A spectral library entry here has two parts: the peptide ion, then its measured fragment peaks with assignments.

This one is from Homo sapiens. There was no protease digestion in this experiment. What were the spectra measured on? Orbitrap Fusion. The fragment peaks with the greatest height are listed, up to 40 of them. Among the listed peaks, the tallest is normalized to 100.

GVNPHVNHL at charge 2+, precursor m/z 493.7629
[
m/z 110.071 intensiteit 27 Imm-H
m/z 126.055 intensiteit 14
m/z 129.102 intensiteit 91 a2
m/z 154.050 intensiteit 17
m/z 157.097 intensiteit 13 b2
m/z 171.076 intensiteit 21
m/z 183.124 intensiteit 15
m/z 186.124 intensiteit 17
m/z 189.087 intensiteit 56
m/z 217.082 intensiteit 27
m/z 235.119 intensiteit 19
m/z 269.161 intensiteit 14 y2
m/z 310.170 intensiteit 14 y5++
m/z 358.695 intensiteit 12 y6++
m/z 383.204 intensiteit 14 y3
m/z 422.753 intensiteit 21
m/z 449.759 intensiteit 23
m/z 458.236 intensiteit 35
m/z 458.272 intensiteit 76
m/z 480.268 intensiteit 12
m/z 482.272 intensiteit 12 y4
m/z 485.278 intensiteit 100
m/z 529.346 intensiteit 17
m/z 540.278 intensiteit 16
m/z 551.246 intensiteit 19
m/z 557.304 intensiteit 61
m/z 619.332 intensiteit 16 y5
m/z 642.394 intensiteit 20
m/z 658.392 intensiteit 12
m/z 670.389 intensiteit 39
m/z 672.365 intensiteit 12
m/z 687.416 intensiteit 36
m/z 716.385 intensiteit 27 y6
m/z 759.436 intensiteit 42
m/z 771.437 intensiteit 24
m/z 781.466 intensiteit 12
m/z 809.463 intensiteit 26
m/z 826.490 intensiteit 53
m/z 830.476 intensiteit 52
m/z 927.527 intensiteit 38
]
Probability: 99%

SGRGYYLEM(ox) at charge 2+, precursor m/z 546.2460
[
m/z 102.055 intensiteit 5 Imm-E
m/z 136.076 intensiteit 6 Imm-Y
m/z 149.027 intensiteit 6
m/z 166.053 intensiteit 45 y1
m/z 167.082 intensiteit 3
m/z 195.077 intensiteit 8
m/z 213.087 intensiteit 36
m/z 243.135 intensiteit 2 internal LE
m/z 259.075 intensiteit 12
m/z 277.085 intensiteit 30 y2-H2O
m/z 284.136 intensiteit 3 b3-NH3
m/z 295.096 intensiteit 5 y2
m/z 301.163 intensiteit 7 b3
m/z 328.661 intensiteit 10
m/z 341.157 intensiteit 4 b4-NH3
m/z 358.183 intensiteit 3 b4
m/z 372.159 intensiteit 2
m/z 385.204 intensiteit 4
m/z 459.199 intensiteit 2
m/z 476.226 intensiteit 6
m/z 493.253 intensiteit 13 a5
m/z 504.220 intensiteit 5 b5-NH3
m/z 514.247 intensiteit 3 p-CH4SO++
m/z 520.265 intensiteit 2
m/z 521.247 intensiteit 13 b5
m/z 589.310 intensiteit 2
m/z 639.289 intensiteit 2
m/z 656.316 intensiteit 55 a6
m/z 667.285 intensiteit 4 b6-NH3
m/z 668.319 intensiteit 3
m/z 683.326 intensiteit 6
m/z 684.312 intensiteit 67 b6
m/z 739.391 intensiteit 3
m/z 769.400 intensiteit 100 a7
m/z 796.410 intensiteit 3
m/z 797.395 intensiteit 51 b7
m/z 813.354 intensiteit 2
m/z 882.450 intensiteit 3
m/z 898.442 intensiteit 68 a8
m/z 926.438 intensiteit 52 b8
]
Probability: 99%